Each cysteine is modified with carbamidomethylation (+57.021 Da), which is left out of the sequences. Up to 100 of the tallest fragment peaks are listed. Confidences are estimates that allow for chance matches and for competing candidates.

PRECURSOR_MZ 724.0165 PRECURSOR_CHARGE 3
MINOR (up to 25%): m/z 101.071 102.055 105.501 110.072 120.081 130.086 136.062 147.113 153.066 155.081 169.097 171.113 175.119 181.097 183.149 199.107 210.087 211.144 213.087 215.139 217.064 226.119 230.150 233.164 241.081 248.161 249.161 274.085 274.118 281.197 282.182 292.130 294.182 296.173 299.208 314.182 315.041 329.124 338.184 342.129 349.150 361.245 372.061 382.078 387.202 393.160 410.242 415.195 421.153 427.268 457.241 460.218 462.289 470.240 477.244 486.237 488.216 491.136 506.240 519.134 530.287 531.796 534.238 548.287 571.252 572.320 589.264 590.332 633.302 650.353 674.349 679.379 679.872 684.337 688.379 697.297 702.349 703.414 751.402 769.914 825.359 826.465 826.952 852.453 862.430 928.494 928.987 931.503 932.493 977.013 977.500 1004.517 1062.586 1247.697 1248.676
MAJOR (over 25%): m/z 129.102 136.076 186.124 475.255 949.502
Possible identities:
1. M[Oxidation]S[Phospho]GFIYQGKLPTTGMTITK (99%)
Modifications: oxidation on M1 and phosphorylation on S2 | Monoisotopic mass: 2169.0251 Da | Precursor error: +1.2 ppm | Intensity explained: 71% | Cleavages seen: 15 of 18 | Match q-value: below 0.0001 | Protein: Rho guanine nucleotide exchange factor 7 (ARHGEF7, Q14155) | Taxon: Homo sapiens | Residues the ladder does not order: M1-S2, G8-K9, G14-M15
Peak identities: 147.113 = y1 | 248.161 = y2 | 361.245 = y3 | 462.289 = y4 | 650.353 = y6 | 751.402 = y7 | 852.453 = y8 | 949.502 = y9 | 475.255 = y9^2 | 1062.586 = y10 | 531.796 = y10^2 | 1247.697 = y12 | 688.379 = y13^2 | 769.914 = y14^2 | 826.465 = y15^2 | 928.494 = y17^2 | 315.041 = b2 | 372.061 = b3 | 519.134 = b4 | 129.102 = y1-18 | 130.086 = y1-17 | 230.150 = y2-18 | 931.503 = y9-18 | 679.379 = y13-18^2 | 679.872 = y13-17^2 | 217.064 = b2-98 | 274.085 = b3-98 | 421.153 = b4-98 | 534.238 = b5-98 | 697.297 = b6-98 | 825.359 = b7-98 | 491.136 = a4 | 171.113 = int(PT-28) | 181.097 = int(PT-18) | 183.149 = int(LP-28) | 186.124 = int(GK) | 199.107 = int(PT) | 211.144 = int(LP) | 215.139 = int(TI) | 292.130 = int(YQ) | 299.208 = int(GKL) | 314.182 = int(QGK) | 349.150 = int(YQG) | 427.268 = int(QGKL) | 477.244 = int(YQGK) | 488.216 = int(PTTGM) | 589.264 = int(PTTGMT) | 101.071 = immonium Q | 120.081 = immonium F | 136.076 = immonium Y

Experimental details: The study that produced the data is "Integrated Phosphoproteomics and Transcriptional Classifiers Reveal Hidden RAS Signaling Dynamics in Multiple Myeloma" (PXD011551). Taxon: Homo sapiens. Experimental condition: health: multiple myeloma; strain: AMO-1; extract: phosphopeptide enrichment (Fe3+-IMAC). The peptides come from proteins digested with trypsin. Instrument and fragmentation method: Q Exactive Plus, HCD.